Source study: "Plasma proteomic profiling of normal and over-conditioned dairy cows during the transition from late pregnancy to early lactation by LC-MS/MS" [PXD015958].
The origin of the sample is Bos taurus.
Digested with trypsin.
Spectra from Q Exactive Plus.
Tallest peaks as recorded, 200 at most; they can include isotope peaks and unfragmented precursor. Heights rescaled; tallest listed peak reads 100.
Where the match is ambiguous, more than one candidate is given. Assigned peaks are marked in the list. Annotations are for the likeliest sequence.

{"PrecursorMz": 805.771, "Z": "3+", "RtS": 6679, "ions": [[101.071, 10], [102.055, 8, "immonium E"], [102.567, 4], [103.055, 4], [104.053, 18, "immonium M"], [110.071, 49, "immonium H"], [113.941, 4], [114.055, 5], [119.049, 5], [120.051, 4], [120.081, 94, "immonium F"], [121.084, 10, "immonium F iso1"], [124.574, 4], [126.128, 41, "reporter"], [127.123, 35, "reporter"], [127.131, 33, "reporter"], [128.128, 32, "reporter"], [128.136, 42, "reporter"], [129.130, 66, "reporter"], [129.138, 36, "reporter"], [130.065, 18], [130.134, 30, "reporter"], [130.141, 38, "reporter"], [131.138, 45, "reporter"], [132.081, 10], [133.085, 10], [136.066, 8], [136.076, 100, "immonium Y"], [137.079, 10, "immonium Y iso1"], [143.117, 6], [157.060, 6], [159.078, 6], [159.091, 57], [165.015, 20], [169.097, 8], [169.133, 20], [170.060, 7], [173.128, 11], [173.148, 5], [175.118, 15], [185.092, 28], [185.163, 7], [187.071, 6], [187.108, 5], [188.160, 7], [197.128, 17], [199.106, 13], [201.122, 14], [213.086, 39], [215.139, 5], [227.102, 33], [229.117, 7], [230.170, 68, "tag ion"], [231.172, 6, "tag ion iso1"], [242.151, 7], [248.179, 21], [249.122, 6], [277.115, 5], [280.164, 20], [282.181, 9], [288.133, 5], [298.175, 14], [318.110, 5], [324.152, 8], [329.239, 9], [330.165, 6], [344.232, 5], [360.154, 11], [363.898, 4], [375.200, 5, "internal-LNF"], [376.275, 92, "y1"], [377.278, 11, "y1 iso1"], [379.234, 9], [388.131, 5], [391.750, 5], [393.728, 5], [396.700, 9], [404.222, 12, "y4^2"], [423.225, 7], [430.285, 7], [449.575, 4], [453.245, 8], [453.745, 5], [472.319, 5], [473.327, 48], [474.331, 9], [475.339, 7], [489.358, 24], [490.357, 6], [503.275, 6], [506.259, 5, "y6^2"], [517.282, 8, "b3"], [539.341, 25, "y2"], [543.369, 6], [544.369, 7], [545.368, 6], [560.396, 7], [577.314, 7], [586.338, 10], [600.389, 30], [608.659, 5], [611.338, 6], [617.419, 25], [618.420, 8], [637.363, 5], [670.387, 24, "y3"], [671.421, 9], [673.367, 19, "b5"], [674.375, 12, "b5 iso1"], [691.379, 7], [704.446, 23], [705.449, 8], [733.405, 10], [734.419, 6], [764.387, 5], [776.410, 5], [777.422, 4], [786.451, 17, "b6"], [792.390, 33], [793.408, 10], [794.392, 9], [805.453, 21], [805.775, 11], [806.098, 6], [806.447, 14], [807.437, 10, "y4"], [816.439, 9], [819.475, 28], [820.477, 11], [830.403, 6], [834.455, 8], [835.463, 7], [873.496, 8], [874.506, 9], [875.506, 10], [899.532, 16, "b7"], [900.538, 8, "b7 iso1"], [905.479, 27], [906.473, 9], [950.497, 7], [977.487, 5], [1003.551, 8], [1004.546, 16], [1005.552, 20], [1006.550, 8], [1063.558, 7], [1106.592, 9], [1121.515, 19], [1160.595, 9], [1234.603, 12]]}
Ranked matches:
1. [TMT6plex]-ASEVGLLLNFMGFHMYK[TMT6plex], 99%
Mods: a TMT 6/10/11-plex tag on the N-terminus and a TMT 6/10/11-plex tag on K17
Theoretical neutral mass: 2414.2896 Da
Share of listed intensity explained: 44%
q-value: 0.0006